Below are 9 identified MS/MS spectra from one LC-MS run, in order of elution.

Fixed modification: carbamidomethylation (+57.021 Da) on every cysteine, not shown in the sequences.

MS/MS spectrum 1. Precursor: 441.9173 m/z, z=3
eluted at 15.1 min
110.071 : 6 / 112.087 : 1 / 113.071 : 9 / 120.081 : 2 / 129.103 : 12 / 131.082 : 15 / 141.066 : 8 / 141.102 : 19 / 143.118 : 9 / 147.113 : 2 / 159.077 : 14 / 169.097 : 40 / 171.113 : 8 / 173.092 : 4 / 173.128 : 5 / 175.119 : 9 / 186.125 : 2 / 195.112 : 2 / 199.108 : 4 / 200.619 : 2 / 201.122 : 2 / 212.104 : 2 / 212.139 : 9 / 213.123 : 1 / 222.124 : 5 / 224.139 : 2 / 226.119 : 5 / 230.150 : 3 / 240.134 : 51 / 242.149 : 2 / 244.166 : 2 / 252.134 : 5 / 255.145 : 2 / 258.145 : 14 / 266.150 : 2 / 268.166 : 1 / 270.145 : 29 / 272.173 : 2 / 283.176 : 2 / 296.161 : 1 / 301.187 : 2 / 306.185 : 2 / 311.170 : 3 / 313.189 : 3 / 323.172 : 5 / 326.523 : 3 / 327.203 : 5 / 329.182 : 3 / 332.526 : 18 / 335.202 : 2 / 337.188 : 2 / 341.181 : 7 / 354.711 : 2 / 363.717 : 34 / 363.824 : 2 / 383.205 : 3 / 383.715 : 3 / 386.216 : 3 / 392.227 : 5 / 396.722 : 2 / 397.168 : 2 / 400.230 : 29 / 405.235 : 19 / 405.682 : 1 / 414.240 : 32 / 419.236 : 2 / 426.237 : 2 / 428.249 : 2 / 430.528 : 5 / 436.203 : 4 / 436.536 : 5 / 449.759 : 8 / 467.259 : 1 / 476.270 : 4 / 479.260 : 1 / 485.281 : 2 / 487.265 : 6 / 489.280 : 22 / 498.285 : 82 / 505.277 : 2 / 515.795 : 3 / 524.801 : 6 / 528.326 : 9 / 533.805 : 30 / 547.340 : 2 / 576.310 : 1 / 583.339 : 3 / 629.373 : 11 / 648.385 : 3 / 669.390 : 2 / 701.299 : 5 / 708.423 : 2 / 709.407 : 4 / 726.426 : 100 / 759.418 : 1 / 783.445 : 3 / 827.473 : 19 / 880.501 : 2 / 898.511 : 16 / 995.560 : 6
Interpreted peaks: {"imm. R-NH3": 112.087, "a2": 131.082, "b2-H2O": 141.066, "int AP-CO": 141.102, "int VA-CO": 143.118, "b2": 159.077, "int AP": 169.097, "int VA": 171.113, "int AT": 173.092, "int TV-CO": 173.128, "y1": 175.119, "int TP": 199.108, "y3++": 200.619, "int TV": 201.122, "int PQ": 226.119, "a3": 230.150, "b3-H2O": 240.134, "int PAT-H2O": 252.134, "b3": 258.145, "int VAP": 268.166, "int PAT": 270.145, "a4": 301.187, "y5-H2O++": 306.185, "b4-H2O": 311.170, "int PTK": 327.203, "b4": 329.182, "int APAT": 341.181, "y6-H2O++": 354.711, "y6++": 363.717, "y3-NH3": 383.205, "y3": 400.230, "y7-H2O++": 405.235, "y7++": 414.240, "b5": 426.237, "int TPTK": 428.249, "y8++": 449.759, "b6-H2O": 479.260, "y9-H2O++": 489.280, "y9++": 498.285, "y10-H2O++": 524.801, "y4": 528.326, "y10++": 533.805, "y11++": 583.339, "y5": 629.373, "y6": 726.426, "y7": 827.473, "y8-H2O": 880.501, "y8": 898.511, "y9": 995.560}
Peptide candidates:
#1 GTVAPATPTKPQR: confident
Stretches of unproven order: G1-T2, P11-Q12

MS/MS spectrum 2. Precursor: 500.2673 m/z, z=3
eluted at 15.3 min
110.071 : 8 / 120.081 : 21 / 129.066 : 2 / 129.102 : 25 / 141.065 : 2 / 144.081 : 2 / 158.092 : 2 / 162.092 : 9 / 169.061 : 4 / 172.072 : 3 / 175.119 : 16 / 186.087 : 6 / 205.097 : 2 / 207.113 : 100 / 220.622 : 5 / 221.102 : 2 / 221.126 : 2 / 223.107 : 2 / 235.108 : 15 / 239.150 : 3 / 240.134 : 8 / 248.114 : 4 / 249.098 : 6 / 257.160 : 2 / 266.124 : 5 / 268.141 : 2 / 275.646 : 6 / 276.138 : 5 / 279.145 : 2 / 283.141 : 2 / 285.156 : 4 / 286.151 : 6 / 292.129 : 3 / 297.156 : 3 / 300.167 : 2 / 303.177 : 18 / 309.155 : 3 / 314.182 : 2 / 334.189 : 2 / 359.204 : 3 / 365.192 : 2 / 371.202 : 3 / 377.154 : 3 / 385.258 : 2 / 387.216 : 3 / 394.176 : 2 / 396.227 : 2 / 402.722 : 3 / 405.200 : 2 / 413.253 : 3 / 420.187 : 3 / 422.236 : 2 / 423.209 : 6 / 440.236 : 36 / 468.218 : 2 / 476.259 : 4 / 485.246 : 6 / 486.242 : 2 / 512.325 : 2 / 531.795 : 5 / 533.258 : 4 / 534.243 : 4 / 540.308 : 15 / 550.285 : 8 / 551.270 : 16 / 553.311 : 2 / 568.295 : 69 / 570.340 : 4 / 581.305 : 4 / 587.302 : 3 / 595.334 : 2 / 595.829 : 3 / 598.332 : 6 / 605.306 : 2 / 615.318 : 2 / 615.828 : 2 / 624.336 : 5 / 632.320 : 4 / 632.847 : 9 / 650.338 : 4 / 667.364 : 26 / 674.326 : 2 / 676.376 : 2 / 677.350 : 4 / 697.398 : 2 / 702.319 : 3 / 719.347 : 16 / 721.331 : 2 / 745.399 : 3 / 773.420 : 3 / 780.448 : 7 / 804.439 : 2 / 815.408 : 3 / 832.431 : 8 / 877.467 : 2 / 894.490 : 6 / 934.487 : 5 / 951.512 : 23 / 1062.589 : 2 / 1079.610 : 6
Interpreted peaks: {"imm. H": 110.071, "imm. F": 120.081, "y1-NH3": 158.092, "int GN": 172.072, "y1": 175.119, "int GQ": 186.087, "int FG": 205.097, "a2": 207.113, "y3++": 220.622, "b2": 235.108, "int QK": 257.160, "int QH": 266.124, "y4-NH3++": 276.138, "int GNL": 285.156, "y2-NH3": 286.151, "b3": 292.129, "int KGN": 300.167, "y2": 303.177, "int GQK": 314.182, "y5++": 334.189, "int VQH": 365.192, "int GQKG": 371.202, "int KGNL": 413.253, "b4": 420.187, "y11+++": 422.236, "y3-NH3": 423.209, "y3": 440.236, "y8++": 476.259, "y9-NH3++": 531.795, "y9++": 540.308, "y4-H2O": 550.285, "y4-NH3": 551.270, "y4": 568.295, "y10-NH3++": 595.829, "b6": 605.306, "y11-NH3++": 624.336, "y11++": 632.847, "y5-NH3": 650.338, "y5": 667.364, "b7-NH3": 702.319, "b7": 719.347, "y6": 780.448, "a8": 804.439, "b8-NH3": 815.408, "b8": 832.431, "y7-NH3": 877.467, "y7": 894.490, "y8-NH3": 934.487, "y8": 951.512, "y9-NH3": 1062.589, "y9": 1079.610}
Peptide candidates:
#1 SFGQKGNLVQHQR: confident
Stretches of unproven order: S1-F2

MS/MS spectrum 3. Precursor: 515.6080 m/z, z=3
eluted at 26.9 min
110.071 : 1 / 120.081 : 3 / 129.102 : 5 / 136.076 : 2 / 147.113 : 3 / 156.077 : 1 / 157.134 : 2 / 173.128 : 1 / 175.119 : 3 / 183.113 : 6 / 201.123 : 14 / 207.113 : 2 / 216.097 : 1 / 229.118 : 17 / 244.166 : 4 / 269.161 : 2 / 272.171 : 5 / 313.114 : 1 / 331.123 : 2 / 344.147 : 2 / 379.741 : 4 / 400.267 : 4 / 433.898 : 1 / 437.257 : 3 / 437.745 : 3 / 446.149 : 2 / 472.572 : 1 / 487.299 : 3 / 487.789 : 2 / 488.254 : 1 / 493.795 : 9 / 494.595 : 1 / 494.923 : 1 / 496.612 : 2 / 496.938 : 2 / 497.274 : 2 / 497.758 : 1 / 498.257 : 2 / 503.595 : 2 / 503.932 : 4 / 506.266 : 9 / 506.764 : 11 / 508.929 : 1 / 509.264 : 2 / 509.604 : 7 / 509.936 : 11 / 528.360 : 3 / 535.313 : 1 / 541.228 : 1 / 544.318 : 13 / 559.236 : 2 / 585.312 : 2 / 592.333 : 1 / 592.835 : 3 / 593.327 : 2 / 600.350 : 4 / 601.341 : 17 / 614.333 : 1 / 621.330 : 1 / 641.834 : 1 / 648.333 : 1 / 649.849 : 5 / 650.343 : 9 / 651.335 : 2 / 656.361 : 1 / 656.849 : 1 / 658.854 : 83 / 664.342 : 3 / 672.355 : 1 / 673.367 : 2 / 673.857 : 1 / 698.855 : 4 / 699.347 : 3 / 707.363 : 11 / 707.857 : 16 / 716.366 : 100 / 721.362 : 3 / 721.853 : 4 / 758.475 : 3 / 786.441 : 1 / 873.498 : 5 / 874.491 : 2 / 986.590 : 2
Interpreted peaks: {"y1": 175.119, "a2": 201.123, "int NT": 216.097, "b2": 229.118, "y2": 272.171, "int DNT-H2O": 313.114, "int DNT": 331.123, "b3": 344.147, "y6++": 379.741, "y3": 400.267, "y7++": 437.257, "int DDNT": 446.149, "y8++": 493.795, "parent-H2O+++": 509.604, "parent-NH3+++": 509.936, "y4": 528.360, "y9-H2O++": 535.313, "b5-H2O": 541.228, "y9++": 544.318, "b5": 559.236, "y10-H2O++": 592.333, "y10++": 601.341, "y11-H2O++": 649.849, "y11-NH3++": 650.343, "y11++": 658.854, "y12-H2O++": 707.363, "y12-NH3++": 707.857, "y12++": 716.366, "y6": 758.475, "y7": 873.498, "y8": 986.590}
Peptide candidates:
#1 LDDNTLDVMKKPR: confident
Stretches of unproven order: V8-M9

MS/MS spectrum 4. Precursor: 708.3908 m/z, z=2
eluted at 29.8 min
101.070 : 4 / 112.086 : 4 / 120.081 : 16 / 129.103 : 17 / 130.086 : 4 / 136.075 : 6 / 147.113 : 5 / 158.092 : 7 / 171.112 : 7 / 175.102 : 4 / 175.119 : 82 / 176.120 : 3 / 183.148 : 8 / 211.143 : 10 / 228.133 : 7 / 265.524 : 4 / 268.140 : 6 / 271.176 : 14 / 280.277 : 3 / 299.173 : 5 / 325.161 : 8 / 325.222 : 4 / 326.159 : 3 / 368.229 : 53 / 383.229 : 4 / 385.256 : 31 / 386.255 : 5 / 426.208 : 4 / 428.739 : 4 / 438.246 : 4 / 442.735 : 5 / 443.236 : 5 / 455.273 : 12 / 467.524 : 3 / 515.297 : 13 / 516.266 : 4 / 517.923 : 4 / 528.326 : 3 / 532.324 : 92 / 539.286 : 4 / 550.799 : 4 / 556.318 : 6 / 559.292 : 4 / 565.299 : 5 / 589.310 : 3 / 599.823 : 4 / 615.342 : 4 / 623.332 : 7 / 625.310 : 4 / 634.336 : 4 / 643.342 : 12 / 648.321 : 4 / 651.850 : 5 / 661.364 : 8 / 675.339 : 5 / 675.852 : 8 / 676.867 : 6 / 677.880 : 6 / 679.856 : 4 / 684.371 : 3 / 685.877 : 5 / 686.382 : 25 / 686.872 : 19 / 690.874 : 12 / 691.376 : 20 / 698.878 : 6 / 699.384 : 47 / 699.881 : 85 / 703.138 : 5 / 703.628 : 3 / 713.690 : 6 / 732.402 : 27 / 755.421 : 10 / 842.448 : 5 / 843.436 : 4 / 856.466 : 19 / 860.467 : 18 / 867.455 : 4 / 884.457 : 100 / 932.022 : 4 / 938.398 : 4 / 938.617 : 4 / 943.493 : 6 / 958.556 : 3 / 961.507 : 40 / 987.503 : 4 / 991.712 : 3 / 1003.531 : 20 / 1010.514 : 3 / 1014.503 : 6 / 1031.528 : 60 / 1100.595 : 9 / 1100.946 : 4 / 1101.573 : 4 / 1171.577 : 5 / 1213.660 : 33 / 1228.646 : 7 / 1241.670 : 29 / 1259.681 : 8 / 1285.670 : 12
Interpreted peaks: {"imm. Q": 101.070, "imm. R-NH3": 112.086, "imm. F": 120.081, "y1-NH3": 158.092, "b2": 171.112, "y1": 175.119, "int PL-CO": 183.148, "int PL": 211.143, "b3": 228.133, "y2-NH3": 271.176, "b4": 299.173, "y3-NH3": 368.229, "y3": 385.256, "b5-NH3": 438.246, "b9++": 442.735, "b9++ isotope": 443.236, "b5": 455.273, "y4-NH3": 515.297, "b10++": 516.266, "a6": 528.326, "y4": 532.324, "b6-NH3": 539.286, "y9-NH3++": 550.799, "b6": 556.318, "y11++": 623.332, "y12-NH3++": 643.342, "y12++": 651.850, "y5": 661.364, "b7": 684.371, "parent-H2O++": 699.384, "parent-NH3++": 699.881, "y6": 732.402, "b8": 755.421, "y7-H2O": 842.448, "y7-NH3": 843.436, "a9": 856.466, "y7": 860.467, "b9": 884.457, "y8-H2O": 943.493, "y8": 961.507, "a10": 1003.531, "b10-NH3": 1014.503, "b10": 1031.528, "y9-NH3": 1100.595, "y11-NH3": 1228.646, "b12": 1241.670, "y12-NH3": 1285.670}
Peptide candidates:
#1 LGGARTQAEFPLR: confident
Stretches of unproven order: P11-L12

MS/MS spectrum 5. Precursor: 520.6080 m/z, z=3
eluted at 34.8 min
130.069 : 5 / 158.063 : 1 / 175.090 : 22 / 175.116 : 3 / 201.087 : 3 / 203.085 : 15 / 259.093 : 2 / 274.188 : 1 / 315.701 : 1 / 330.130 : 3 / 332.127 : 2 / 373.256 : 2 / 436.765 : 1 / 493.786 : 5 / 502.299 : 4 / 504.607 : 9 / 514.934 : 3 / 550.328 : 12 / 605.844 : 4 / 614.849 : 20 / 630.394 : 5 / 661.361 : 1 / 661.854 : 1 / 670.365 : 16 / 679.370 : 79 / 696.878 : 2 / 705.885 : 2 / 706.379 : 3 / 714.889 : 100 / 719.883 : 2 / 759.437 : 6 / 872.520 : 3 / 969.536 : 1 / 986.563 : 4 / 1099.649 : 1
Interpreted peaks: {"a2": 175.090, "int AE": 201.087, "b2": 203.085, "int EE": 259.093, "y2": 274.188, "y5++": 315.701, "int AEE": 330.130, "b3": 332.127, "y3": 373.256, "y7++": 436.765, "y8++": 493.786, "y4": 502.299, "parent-NH3+++": 514.934, "y9++": 550.328, "y10-H2O++": 605.844, "y10++": 614.849, "y5": 630.394, "y11-H2O++": 670.365, "y11++": 679.370, "y12-H2O++": 705.885, "y12-NH3++": 706.379, "y12++": 714.889, "y6": 759.437, "y7": 872.520, "y8-NH3": 969.536, "y8": 986.563, "y9": 1099.649}
Peptide candidates:
#1 MAEELNLEKEVVR: confident
Stretches of unproven order: V12-R13

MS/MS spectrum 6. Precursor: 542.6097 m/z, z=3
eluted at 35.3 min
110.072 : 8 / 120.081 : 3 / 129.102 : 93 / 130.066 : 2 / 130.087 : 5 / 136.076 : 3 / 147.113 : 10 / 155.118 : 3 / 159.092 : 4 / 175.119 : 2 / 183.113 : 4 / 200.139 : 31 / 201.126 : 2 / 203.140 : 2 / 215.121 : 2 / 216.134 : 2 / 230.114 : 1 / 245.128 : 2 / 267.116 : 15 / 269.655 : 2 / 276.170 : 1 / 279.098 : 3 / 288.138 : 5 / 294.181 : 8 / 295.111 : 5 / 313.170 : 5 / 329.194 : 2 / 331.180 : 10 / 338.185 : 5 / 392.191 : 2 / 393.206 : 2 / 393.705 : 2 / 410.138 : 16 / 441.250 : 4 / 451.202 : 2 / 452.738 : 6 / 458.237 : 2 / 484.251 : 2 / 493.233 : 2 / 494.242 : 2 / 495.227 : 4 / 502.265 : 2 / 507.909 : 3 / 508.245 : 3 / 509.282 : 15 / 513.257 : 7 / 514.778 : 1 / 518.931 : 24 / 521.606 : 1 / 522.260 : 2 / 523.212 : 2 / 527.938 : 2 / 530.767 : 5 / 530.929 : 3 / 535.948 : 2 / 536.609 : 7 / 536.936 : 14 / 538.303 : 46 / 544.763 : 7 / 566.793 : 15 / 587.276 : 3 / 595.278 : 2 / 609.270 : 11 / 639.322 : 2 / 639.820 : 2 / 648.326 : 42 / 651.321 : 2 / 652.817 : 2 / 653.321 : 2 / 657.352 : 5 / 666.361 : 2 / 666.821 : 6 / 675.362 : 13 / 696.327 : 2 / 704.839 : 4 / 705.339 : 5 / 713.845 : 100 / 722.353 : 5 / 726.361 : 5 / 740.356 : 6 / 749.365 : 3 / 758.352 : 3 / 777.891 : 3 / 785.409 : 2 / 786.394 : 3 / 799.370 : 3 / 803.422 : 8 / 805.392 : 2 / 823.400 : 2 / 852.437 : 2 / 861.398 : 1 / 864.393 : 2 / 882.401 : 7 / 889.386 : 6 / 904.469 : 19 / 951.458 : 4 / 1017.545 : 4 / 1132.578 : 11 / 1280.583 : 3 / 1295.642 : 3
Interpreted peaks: {"imm. H": 110.072, "imm. F": 120.081, "y1-H2O": 129.102, "y1-NH3": 130.087, "imm. Y": 136.076, "y1": 147.113, "b2-NH3": 183.113, "b2": 200.139, "int TQ": 230.114, "int PF": 245.128, "int MY-CO": 267.116, "y4++": 269.655, "y2-H2O": 276.170, "int YD": 279.098, "y2": 294.181, "int MY": 295.111, "b3-H2O": 313.170, "b3": 331.180, "y5++": 338.185, "int MYD": 410.138, "y3": 441.250, "y7++": 452.738, "int YDIT": 493.233, "b4": 494.242, "y8++": 509.282, "y12+++": 518.931, "parent-H2O+++": 536.609, "parent-NH3+++": 536.936, "y4": 538.303, "b9++": 544.763, "y9++": 566.793, "b5": 609.270, "y10-H2O++": 639.322, "y10-H2O++ isotope": 639.820, "y10++": 648.326, "b11++": 666.821, "y5": 675.362, "y11-H2O++": 704.839, "y11-H2O++ isotope": 705.339, "y11++": 713.845, "b6": 722.353, "b12++": 740.356, "y12++": 777.891, "y6-NH3": 786.394, "y6": 803.422, "b7-H2O": 805.392, "b7": 823.400, "y7": 904.469, "b8": 951.458, "y8": 1017.545, "y9": 1132.578, "y10": 1295.642}
Peptide candidates:
#1 AKMYDITQHPFFK: confident
Stretches of unproven order: none

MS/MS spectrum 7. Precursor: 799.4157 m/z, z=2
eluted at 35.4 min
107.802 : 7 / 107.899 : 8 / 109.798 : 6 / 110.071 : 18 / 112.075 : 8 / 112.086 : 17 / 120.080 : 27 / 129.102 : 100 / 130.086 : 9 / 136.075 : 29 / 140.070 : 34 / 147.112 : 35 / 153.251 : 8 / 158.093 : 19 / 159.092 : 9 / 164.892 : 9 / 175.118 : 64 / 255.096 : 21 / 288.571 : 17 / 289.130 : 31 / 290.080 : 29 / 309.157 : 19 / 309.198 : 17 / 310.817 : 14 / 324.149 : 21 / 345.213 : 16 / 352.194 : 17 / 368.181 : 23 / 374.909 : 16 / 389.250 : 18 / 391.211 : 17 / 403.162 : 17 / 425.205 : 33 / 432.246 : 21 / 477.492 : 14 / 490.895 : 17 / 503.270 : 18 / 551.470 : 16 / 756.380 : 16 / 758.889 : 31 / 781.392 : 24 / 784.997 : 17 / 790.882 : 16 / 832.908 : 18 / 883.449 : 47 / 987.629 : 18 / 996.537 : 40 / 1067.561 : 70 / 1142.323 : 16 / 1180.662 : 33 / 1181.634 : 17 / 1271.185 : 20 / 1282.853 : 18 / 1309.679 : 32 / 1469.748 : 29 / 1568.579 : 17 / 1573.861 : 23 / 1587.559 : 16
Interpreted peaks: {"imm. R-NH3": 112.086, "imm. Y": 136.075, "y1-NH3": 158.093, "y1": 175.118, "b2": 289.130, "y3": 389.250, "int CEI": 403.162, "y7": 883.449, "y8": 996.537, "y9": 1067.561, "y10": 1180.662, "y11": 1309.679, "y12": 1469.748}
Peptide candidates:
#1 KCEIALTTYETLR: confident
Stretches of unproven order: T7-E10, T11-L12

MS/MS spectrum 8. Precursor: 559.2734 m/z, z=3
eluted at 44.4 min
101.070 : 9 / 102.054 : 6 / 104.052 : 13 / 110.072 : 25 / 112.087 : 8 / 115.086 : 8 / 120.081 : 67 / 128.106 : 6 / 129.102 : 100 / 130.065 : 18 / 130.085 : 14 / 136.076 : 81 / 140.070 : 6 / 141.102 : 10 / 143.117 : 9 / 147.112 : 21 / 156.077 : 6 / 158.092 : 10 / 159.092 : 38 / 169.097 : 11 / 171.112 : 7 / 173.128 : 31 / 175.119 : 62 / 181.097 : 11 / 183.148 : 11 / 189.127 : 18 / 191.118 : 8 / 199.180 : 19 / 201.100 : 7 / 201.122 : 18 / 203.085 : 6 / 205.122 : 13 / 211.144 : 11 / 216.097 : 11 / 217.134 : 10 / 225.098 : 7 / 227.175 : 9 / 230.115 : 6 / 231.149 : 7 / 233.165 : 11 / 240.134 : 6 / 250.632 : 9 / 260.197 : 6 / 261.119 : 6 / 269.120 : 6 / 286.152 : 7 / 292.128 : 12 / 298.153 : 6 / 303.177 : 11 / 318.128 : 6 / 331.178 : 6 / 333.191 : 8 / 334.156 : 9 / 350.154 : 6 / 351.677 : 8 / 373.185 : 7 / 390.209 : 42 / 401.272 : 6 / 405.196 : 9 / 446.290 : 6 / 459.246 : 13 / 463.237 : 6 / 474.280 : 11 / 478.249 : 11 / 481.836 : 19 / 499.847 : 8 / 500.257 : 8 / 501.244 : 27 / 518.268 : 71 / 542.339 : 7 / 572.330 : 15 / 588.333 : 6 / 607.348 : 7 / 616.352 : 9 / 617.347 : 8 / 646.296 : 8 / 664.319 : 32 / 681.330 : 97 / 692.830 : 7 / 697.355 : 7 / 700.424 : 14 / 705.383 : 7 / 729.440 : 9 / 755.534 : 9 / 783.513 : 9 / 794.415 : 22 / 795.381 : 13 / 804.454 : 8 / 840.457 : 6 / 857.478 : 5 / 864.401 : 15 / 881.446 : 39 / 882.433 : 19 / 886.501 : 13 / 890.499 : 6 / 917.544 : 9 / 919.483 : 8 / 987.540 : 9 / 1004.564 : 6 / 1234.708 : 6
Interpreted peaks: {"imm. Q": 101.070, "imm. M": 104.052, "imm. R-NH3": 112.087, "imm. F": 120.081, "imm. Y": 136.076, "y1-NH3": 158.092, "imm. W": 159.092, "int SL-CO": 173.128, "y1": 175.119, "int SL": 201.122, "int MA": 203.085, "int QS": 216.097, "y4-H2O++": 250.632, "y2-NH3": 286.152, "int YQ": 292.128, "y2": 303.177, "int WM": 318.128, "b3": 331.178, "int FW": 334.156, "int MAF": 350.154, "y3-NH3": 373.185, "y3": 390.209, "b4": 478.249, "y4-H2O": 500.257, "y4-NH3": 501.244, "y4": 518.268, "b5": 664.319, "y5": 681.330, "y6": 794.415, "y7": 881.446}
Peptide candidates:
#1 KMAFWMSLYQSQR: confident
Stretches of unproven order: K1-A3

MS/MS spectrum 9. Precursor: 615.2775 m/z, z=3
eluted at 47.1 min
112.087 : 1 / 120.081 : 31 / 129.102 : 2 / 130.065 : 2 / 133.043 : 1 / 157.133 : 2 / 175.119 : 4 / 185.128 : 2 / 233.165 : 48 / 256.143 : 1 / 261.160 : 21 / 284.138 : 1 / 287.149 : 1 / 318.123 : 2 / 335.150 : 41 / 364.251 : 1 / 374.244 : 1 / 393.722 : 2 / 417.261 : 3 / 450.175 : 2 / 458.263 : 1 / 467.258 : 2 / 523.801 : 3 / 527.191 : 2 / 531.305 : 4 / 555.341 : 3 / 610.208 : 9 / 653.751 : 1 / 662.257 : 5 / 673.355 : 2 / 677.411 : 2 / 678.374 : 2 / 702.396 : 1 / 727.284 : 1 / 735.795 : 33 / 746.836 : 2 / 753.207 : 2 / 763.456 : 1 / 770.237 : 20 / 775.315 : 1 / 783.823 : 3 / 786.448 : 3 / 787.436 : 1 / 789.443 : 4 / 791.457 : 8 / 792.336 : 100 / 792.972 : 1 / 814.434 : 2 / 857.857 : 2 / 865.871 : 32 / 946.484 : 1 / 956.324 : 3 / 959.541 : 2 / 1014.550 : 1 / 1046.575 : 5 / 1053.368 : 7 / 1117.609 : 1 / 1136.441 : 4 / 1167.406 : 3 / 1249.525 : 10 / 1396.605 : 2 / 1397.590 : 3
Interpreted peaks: {"imm. R-NH3": 112.087, "imm. F": 120.081, "imm. C(cam)": 133.043, "y1": 175.119, "a2": 233.165, "int PW-CO": 256.143, "b2": 261.160, "int PW": 284.138, "y2-NH3": 318.123, "y2": 335.150, "b3": 374.244, "int LFR": 417.261, "y3": 450.175, "y7++": 527.191, "int LFRN": 531.305, "y4": 610.208, "y9-NH3++": 653.751, "y9++": 662.257, "b5": 677.411, "y10-NH3++": 727.284, "y10++": 735.795, "b11-NH3++": 746.836, "y5-NH3": 753.207, "a6": 763.456, "y5": 770.237, "y11-NH3++": 783.823, "b6": 791.457, "y11++": 792.336, "y12++": 865.871, "y6": 956.324, "y7": 1053.368, "y8": 1167.406}
Peptide candidates:
#1 LFLFRNPWCCDCR: confident
Stretches of unproven order: none

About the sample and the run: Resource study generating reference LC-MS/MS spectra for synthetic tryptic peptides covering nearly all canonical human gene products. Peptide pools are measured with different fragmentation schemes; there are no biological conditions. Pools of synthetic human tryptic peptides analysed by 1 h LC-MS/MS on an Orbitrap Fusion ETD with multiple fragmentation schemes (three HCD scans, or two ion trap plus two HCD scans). Recorded for this sample: run type: standard. Fragment ions were generated by HCD. These are synthetic peptides, not a digest.